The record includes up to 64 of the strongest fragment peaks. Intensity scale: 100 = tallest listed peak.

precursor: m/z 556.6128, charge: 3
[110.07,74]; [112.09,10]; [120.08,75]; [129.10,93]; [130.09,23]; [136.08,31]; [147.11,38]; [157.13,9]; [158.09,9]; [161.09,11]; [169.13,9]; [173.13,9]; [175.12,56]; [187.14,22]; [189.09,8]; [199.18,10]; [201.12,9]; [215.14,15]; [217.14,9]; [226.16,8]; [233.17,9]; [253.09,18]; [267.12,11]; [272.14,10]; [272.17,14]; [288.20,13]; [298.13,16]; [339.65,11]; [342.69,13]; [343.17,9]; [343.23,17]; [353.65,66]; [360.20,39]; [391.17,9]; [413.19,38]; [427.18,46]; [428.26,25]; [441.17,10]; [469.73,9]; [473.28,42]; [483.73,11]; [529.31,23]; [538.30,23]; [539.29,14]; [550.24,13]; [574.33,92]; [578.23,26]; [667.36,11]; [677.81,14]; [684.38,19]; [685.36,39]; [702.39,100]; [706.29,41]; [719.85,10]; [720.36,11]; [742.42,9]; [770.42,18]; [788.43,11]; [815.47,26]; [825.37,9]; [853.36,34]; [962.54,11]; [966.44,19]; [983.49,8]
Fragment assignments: y1 +R at 175.12; y3 +AN at 360.20; y4 +I at 473.28; y5 +T at 574.33; y6 +Q at 702.39; y7 +I at 815.47; y8 +F at 962.54; b2 +TS at 189.09; b4 +HD at 441.17; b5 +H at 578.23; b6 +Q at 706.29; b6 2+ at 353.65; b7 +F at 853.36; b7 2+ at 427.18; b8 +I at 966.44; b8 2+ at 483.73; y1-NH3 at 158.09; y2-NH3 at 272.14; y3-NH3 at 343.17; y6-H2O at 684.38; y6-NH3 at 685.36; y6-H2O 2+ at 342.69; a2 at 161.09; a5 at 550.24; a7 at 825.37; int(TI-CO) at 187.14; int(TI) at 215.14; int(HD) at 253.09; Imm-H at 110.07; Imm-R-NH3 at 112.09; Imm-F at 120.08
Best hit: TSHDHQFIQTIANR - very strong, 99%
Molecular formula: C71H110N24O23
Cleavages seen: 10 of 13
Cleavage: one end was not made by the enzyme
Residues whose order the peaks leave open: T1-S2, H3-D4, A12-N13

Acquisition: Enzyme: trypsin. Acquisition details: instrument Orbitrap Exploris 480, fragmentation HCD.